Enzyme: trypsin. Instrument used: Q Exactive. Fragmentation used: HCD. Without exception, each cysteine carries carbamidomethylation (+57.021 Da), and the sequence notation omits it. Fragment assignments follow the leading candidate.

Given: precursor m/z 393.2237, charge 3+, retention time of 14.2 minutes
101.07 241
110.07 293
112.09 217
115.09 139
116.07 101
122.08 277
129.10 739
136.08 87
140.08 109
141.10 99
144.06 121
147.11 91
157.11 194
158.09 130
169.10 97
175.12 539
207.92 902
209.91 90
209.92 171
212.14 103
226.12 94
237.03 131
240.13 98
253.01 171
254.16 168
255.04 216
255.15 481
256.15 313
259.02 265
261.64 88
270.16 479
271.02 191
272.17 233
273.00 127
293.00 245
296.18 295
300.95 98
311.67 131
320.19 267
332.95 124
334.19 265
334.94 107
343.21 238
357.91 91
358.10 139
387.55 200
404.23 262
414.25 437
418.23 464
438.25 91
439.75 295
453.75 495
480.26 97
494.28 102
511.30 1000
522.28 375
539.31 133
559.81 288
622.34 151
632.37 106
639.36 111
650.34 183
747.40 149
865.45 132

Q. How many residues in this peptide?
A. Its length is 10 residues.

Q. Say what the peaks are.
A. 175.12 = y1 | 272.17 = y2 | 343.21 = y3 | 414.25 = y4 | 511.30 = y5 | 256.15 = y5(2+) | 639.36 = y6 | 865.45 = y8 | 157.11 = b2(2+) | 539.31 = b4 | 270.16 = b4(2+) | 334.19 = b5(2+) | 418.23 = b7(2+) | 453.75 = b8(2+) | 158.09 = y1-NH3 | 254.16 = y2-H2O | 255.15 = y2-NH3 | 622.34 = y6-NH3 | 296.18 = b2-NH3 | 522.28 = b4-NH3 | 261.64 = b4-NH3(2+) | 650.34 = b5-NH3 | 387.55 = prec-NH3(3+) | 141.10 = int PA-CO | 169.10 = int PA | 226.12 = int QP | 240.13 = int PAA | 101.07 = immonium Q | 112.09 = immonium R-NH3

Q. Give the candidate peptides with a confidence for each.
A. RRPEQPAAPR
Estimated probability: 99%

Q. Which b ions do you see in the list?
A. b2, b4, b5, b7 and b8.

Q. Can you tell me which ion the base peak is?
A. m/z 511.30 is labelled y5, which refers to the last 5 residues (PAAPR), charge 1+.

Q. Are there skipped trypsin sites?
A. 1 left uncut: after R1.